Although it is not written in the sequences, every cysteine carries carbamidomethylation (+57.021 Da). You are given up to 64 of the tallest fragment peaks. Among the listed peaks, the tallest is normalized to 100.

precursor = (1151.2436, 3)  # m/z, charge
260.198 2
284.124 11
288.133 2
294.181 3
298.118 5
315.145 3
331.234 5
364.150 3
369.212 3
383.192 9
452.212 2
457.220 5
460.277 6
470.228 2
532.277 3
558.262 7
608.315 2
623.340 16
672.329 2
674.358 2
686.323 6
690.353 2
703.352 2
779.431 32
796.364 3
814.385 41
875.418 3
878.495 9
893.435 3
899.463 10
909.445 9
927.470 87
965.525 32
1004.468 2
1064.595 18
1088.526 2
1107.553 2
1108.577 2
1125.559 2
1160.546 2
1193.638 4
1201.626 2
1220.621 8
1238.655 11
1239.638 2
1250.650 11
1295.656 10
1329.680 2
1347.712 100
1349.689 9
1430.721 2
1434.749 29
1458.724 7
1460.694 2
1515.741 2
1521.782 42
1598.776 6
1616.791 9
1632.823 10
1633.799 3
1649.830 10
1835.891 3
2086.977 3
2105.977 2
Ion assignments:
y2 +LK 260.198
y3 +A 331.234
y4 +E 460.277
y5 +Y 623.340
y7 +GV 779.431
y8 +V 878.495
y9 +S 965.525
y10 +V 1064.595
y11 +E 1193.638
y12 +G 1250.650
y13 +P 1347.712
y13^2+ 674.358
y14 +S 1434.749
y15 +S 1521.782
y16 +Q 1649.830
y17 +W 1835.891
y21^2+ 1107.553
b4 457.220
b5 +T 558.262
b7 +GA 686.323
b8 +Q 814.385
b9 +I 927.470
b11 +PT 1125.559
b12 +L 1238.655
b13 +G 1295.656
b14 +Y 1458.724
b15 +G 1515.741
b16 +T 1616.791
y13-H2O 1329.680
y16-NH3 1632.823
b8-H2O 796.364
b9-H2O 909.445
b12-H2O 1220.621
b16-H2O 1598.776
b17-NH3^2+ 893.435
b20-H2O 2086.977
PGE internal 284.124
TW internal 288.133
WQ internal 315.145
YEA internal 364.150
PTLG internal 369.212
PGEV internal 383.192
PTLGY internal 532.277
Rank 1: ATFHTGAQIPTLGYGTWQSSPGEVSVGVYEALK
Confidence in the match: 0.99
Alternative assignments: nothing close
Modified residues: none
Molecular formula: C157H235N39O49
Monoisotopic mass: 3450.7096 Da
Precursor error: -0.2 ppm
Intensity explained: 90%
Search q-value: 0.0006

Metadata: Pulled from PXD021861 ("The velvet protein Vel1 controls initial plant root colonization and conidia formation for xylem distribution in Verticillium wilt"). Sample organism: Verticillium dahliae JR2. Experimental condition: strain: JR2; material: mycelium; medium: potato dextrose medium; time: 72 h growth; extract: GFP-Trap affinity pull-down. Cleaved with trypsin. Spectrometer: Q Exactive HF. Fragments with a clear isotope pattern were recalculated as singly charged ions.